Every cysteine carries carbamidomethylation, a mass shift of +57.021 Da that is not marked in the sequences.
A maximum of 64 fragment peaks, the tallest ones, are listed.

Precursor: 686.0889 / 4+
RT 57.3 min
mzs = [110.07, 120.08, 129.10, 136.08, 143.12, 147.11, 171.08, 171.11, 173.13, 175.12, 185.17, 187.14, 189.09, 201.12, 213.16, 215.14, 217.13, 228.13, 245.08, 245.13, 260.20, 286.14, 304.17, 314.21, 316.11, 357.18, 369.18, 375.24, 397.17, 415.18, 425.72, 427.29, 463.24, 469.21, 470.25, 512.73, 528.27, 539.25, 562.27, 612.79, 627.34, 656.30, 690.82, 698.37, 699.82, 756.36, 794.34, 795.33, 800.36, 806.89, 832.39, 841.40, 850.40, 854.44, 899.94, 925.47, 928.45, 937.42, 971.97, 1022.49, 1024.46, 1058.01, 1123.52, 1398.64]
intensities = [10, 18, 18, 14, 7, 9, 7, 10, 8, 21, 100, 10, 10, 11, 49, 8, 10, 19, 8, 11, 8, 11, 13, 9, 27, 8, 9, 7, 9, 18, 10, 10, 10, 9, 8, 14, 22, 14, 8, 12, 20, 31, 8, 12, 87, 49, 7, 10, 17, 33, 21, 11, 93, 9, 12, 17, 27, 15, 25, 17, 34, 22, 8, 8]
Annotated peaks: {"y1 +R": 175.12, "y4 +SAH": 470.25, "y7 +DSQ": 800.36, "y8 +H": 937.42, "y8++": 469.21, "y9 +S": 1024.46, "y9++": 512.73, "y10 +V": 1123.52, "y10++": 562.27, "y11++ +T": 612.79, "y12++ +S": 656.30, "y13 +S": 1398.64, "y13++": 699.82, "y14++ +L": 756.36, "y15++ +T": 806.89, "y16++ +S": 850.40, "y17++ +V": 899.94, "y18++ +G": 928.45, "y19++ +S": 971.97, "y20++ +T": 1022.49, "y21++ +A": 1058.01, "b2 +VI": 213.16, "b5 +EDA": 528.27, "b6 +V": 627.34, "b7 +A": 698.37, "y13-H2O++": 690.82, "y16-H2O++": 841.40, "b10-H2O": 925.47, "a2": 185.17, "a3": 314.21, "int(AV-CO)": 143.12, "int(TS-H2O)": 171.08, "int(AV)": 171.11, "int(LS-CO)": 173.13, "int(TL-CO)": 187.14, "int(TS)": 189.09, "int(LS)": 201.12, "int(TL)": 215.14, "int(ED)": 245.08, "int(DAV)": 286.14, "int(EDA)": 316.11, "int(DAVA)": 357.18, "int(EDAV)": 415.18, "H immonium": 110.07}
Proposed sequence: VIEDAVATSGVSTLSSTVSHDSQSAHR
Conf.: 99%
PTMs: none | Molecular formula: C112H185N35O45 | Error: +0.0 ppm | Matched intensity: 80% | Protein: Mitogen-activated protein kinase kinase kinase 5 (MAP3K5, Q99683) | Observed mass: 2740.326 Da | Order taken from the database: V1-I2, E3-A5, D21-Q23, S24-H26

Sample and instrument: The biological material was derived from Homo sapiens. Recorded for this sample: material: bladder tissue; method: LC-MS/MS, Q Exactive HF. Frag. method: HCD.